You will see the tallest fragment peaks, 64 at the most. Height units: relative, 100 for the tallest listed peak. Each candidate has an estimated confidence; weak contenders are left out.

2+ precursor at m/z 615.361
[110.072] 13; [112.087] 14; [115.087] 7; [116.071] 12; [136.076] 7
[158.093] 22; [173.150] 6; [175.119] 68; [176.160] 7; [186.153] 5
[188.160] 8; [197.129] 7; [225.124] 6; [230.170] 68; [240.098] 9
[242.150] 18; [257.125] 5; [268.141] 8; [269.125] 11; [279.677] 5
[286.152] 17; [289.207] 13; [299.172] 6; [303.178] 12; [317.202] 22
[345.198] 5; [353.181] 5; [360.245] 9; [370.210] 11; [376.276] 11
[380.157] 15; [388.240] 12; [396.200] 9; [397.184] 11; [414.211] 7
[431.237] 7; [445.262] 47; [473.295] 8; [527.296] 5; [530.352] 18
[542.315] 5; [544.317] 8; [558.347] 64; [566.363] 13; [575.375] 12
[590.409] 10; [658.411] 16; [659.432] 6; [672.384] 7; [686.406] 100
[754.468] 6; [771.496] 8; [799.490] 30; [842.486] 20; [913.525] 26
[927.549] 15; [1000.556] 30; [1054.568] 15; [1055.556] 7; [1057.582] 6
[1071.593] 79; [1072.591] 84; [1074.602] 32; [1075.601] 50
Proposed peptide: (+229.16)-SAGLQLQQR
Certainty: 0.99
Also possible: none
Explained intensity: 56%
From protein: Putative lipoyltransferase 2, mitochondrial (Lipt2, Q9VN27)
Organism: Drosophila melanogaster
Cleavage: one end was not made by the enzyme
Order not shown by the fragments: none
Peak annotations:
112.087 → immonium R-17
158.093 → y1-17
175.119 → y1
230.170 → whole tag
242.150 → int(LQ)
257.125 → int(QQ)
286.152 → y2-17
289.207 → a1
299.172 → int(GLQ)
303.178 → y2
317.202 → b1
360.245 → a2
370.210 → int(QLQ)
388.240 → b2
414.211 → y3-17
431.237 → y3
445.262 → b3
527.296 → y4-17
530.352 → a4
544.317 → y4
558.347 → b4
658.411 → a5
672.384 → y5
686.406 → b5
771.496 → a6
799.490 → b6
842.486 → y7
913.525 → y8
927.549 → b7

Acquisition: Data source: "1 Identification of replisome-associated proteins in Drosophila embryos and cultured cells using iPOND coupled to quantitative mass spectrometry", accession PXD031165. The sample analysed here came from Drosophila melanogaster. Recorded for this sample: extract: iPOND streptavidin pull-down of EdU-labelled nascent chromatin; multiplexed conditions: EdU pulse and thymidine chase replicates. Proteins were subjected to digestion with trypsin. Fragmentation: HCD.